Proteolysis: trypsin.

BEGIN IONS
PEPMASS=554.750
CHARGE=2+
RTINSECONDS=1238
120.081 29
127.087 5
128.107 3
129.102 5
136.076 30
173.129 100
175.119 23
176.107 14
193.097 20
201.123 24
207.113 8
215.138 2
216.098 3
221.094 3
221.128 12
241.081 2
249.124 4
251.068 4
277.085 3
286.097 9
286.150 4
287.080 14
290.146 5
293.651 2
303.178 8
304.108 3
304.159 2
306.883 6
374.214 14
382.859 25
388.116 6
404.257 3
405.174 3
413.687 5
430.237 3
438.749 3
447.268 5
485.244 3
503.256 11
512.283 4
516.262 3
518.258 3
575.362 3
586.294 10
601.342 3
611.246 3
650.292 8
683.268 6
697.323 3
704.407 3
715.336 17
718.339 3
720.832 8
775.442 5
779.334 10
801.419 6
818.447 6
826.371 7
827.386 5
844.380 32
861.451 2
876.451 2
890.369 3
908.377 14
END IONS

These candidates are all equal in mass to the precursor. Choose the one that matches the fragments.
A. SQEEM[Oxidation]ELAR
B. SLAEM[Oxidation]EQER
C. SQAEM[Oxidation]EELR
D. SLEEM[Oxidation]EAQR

D, i.e. SLEEM[Oxidation]EAQR.

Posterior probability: 0.99
Marked peaks:
175.119 → y1
303.178 → y2
374.214 → y3
503.256 → y4
650.292 → y5
779.334 → y6
908.377 → y7
201.123 → b2
286.150 → y2-NH3
485.244 → y4-H2O
586.294 → y5-CH4SO
715.336 → y6-CH4SO
844.380 → y7-CH4SO
890.369 → y7-H2O
173.129 → a2